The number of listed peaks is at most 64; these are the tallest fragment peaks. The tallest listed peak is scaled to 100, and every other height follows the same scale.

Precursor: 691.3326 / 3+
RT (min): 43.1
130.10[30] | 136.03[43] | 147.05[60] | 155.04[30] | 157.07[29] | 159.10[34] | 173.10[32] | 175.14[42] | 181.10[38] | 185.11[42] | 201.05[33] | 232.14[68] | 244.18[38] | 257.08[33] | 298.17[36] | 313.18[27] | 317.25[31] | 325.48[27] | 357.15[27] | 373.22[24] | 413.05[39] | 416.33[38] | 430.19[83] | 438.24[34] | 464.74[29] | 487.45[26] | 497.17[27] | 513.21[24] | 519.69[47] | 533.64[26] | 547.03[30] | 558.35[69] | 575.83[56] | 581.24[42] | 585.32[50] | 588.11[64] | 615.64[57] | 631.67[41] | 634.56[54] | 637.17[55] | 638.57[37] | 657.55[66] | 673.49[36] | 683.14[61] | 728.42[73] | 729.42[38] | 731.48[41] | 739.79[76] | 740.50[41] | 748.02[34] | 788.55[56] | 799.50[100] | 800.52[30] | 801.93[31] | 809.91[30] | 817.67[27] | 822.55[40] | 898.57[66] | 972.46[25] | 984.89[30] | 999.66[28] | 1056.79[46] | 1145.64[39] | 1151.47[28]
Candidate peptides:
1. QNM[Oxidation]GM[Oxidation]PGMHGTVAAVAALQR, 60%
2. QNM[Oxidation]GMPGM[Oxidation]HGTVAAVAALQR, 25%
3. QNMGM[Oxidation]PGM[Oxidation]HGTVAAVAALQR, 10%
Positional isomers that this scan does not fully resolve.
Source protein: Acetolactate synthase (ilvB, I7FZV4) | Taxon: Mycolicibacterium smegmatis | Measured neutral mass: 2070.976 Da
Matched peaks for the first candidate: 175.14 [y1], 416.33 [y3], 487.45 [y4], 558.35 [y5], 657.55 [y6], 728.42 [y7], 799.50 [y8], 898.57 [y9], 999.66 [y10], 739.79 [y15^2], 972.46 [y19^2], 637.17 [b12^2], 157.07 [y1-H2O], 373.22 [b3-NH3], 729.42 [y7 M+1], 800.52 [y8 M+1]

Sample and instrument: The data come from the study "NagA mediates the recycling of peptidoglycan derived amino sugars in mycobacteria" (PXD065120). The biological material was derived from Mycolicibacterium smegmatis. Cells grown in 7H9 to OD600 0.8, lysed by lysozyme, bead-beating and sonication; proteins run briefly on SDS-PAGE, in-gel trypsin digestion; nanoLC on Orbitrap Fusion, HCD, label-free. Conditions of this sample: material: whole cells; medium: Middlebrook 7H9; time: mid-exponential phase (OD600 0.8); genotype: nagA deletion mutant. Cleavage enzyme: trypsin. The experiment used Orbitrap Fusion as its mass spectrometer. Expect fragment mass errors of up to 0.5 m/z.